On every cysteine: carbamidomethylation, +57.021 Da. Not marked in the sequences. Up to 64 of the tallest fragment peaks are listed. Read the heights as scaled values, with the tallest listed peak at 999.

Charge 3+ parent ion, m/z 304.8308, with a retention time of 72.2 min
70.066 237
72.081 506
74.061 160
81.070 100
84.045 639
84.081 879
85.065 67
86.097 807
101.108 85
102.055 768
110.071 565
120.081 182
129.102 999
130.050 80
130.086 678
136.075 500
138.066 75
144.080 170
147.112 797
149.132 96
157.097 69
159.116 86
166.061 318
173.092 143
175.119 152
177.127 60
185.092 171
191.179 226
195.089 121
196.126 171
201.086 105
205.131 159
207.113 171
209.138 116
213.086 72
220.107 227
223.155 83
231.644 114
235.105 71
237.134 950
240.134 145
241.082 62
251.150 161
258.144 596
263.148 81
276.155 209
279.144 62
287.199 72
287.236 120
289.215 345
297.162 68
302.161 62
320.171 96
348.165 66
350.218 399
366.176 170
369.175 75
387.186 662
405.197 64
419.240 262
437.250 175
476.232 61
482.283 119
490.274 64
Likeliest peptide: VHLSAEEK
Chance of being right: 0.99
Elemental formula: C39H65N11O14; Monoisotopic mass: 911.4712 Da; Precursor error: -0.7 ppm; Intensity explained: 68%; Cleavages seen: 6 of 7; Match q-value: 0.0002
Fragment matches: y(1) 147.112, y(1)^2 74.061, y(2) 276.155, y(3) 405.197, y(4) 476.232, b(2) 237.134, b(3) 350.218, b(4) 437.250, y(1)-18 129.102, y(1)-17 130.086, y(2)-18 258.144, y(3)-18 387.186, b(4)-18 419.240, b(5)-18 490.274, a(2) 209.138, internal AE-28 173.092, internal AE 201.086, internal HL-28 223.155, internal HL 251.150, Imm-V 72.081, Imm-E-18 84.045, Imm-K-17 84.081, Imm-L/I 86.097, Imm-K 101.108, Imm-E 102.055, Imm-H 110.071

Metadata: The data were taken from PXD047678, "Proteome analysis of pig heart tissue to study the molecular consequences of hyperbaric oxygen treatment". This sample is of Sus scrofa domesticus origin. Recorded for this sample: material: heart tissue (left ventricle); treatment: control (normobaric ventilation); extract: Triton X-100 insoluble pellet (myofilaments). Peptides were produced with trypsin as the protease. Measured on Q Exactive (HCD).